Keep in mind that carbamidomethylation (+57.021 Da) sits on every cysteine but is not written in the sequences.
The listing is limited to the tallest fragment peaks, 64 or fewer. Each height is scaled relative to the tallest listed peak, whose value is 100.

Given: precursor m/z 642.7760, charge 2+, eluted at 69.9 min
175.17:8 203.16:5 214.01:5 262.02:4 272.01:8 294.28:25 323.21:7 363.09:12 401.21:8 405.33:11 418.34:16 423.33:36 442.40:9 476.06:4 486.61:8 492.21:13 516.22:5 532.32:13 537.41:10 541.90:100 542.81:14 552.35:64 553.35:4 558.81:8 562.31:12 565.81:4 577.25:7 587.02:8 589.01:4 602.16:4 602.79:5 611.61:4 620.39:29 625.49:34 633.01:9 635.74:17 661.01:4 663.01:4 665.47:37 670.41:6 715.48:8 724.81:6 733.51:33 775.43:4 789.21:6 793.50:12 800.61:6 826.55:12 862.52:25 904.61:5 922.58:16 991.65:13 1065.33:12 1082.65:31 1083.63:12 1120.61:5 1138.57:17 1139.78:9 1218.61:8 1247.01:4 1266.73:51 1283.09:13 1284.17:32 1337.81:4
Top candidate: MACEQIEEFK, 0.99
Calculated mass: 1283.5526 Da | Precursor mass error: -11.8 ppm | Intensity explained: 55% | Bonds covered: 8 of 9 | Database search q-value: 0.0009 | Protein: Methylenetetrahydrofolate reductase (dnl_57470, A0A975BD66) | Organism: Desulfonema limicola | Residues whose order the peaks leave open: M1-A2
Ions assigned: 294.28 [y2]; 423.33 [y3]; 552.35 [y4]; 665.47 [y5]; 793.50 [y6]; 922.58 [y7]; 1082.65 [y8]; 541.90 [y8(2+)]; 203.16 [b2]; 363.09 [b3]; 492.21 [b4]; 620.39 [b5]; 733.51 [b6]; 862.52 [b7]; 1138.57 [b9]; 405.33 [y3-18]; 775.43 [y6-18]; 904.61 [y7-18]; 715.48 [b6-18]; 1120.61 [b9-18]; 175.17 [a2]; 553.35 [y4 13C]; 1083.63 [y8 13C]

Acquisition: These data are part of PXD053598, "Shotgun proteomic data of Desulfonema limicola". The sample analysed here came from Desulfonema limicola str. Jadebusen. The sample: strain: Jadebusen; material: cells; extract: whole-cell urea/thiourea lysate, tryptic in-solution digest (shotgun). Proteins were subjected to digestion with trypsin. What were the spectra measured on? Bruker Daltonics amaZon series. MS2 resolution: low (0.5 m/z tolerance).